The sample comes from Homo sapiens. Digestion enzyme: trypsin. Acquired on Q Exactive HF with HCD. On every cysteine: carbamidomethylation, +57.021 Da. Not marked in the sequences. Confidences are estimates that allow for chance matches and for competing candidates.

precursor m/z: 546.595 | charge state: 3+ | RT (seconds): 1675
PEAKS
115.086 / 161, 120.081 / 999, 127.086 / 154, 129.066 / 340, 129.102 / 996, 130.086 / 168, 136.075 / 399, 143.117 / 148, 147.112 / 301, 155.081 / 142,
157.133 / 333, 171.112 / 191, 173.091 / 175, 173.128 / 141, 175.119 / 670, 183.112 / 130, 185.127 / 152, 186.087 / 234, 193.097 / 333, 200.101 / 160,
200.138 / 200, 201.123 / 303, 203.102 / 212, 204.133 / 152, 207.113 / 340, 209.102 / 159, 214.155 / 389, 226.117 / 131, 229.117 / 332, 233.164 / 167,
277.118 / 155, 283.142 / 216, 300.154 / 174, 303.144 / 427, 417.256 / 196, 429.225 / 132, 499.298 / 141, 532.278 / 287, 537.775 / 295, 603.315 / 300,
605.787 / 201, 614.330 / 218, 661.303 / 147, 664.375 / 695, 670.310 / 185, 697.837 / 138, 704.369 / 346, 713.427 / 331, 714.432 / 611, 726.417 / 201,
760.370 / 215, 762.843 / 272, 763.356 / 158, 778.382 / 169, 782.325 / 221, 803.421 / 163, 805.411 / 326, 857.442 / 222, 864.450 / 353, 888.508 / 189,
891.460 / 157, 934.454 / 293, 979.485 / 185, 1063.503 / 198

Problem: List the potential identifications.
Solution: LGQEFEETTADNRK
Conf.: almost certain

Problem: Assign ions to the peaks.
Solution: {"immonium F": 120.081, "y1-H2O": 129.102, "y1-NH3": 130.086, "a2": 143.117, "y1": 147.112, "b2": 171.112, "y3": 417.256, "y4": 532.278, "y5": 603.315, "y10++": 605.787, "y11-H2O++": 661.303, "y11++": 670.310, "y6": 704.369, "y13++": 762.843, "y7": 805.411, "y8": 934.454, "y9": 1063.503}

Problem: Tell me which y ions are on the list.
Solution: y1, y3, y4, y5, y6, y7, y8, y9, y10, y11 and y13.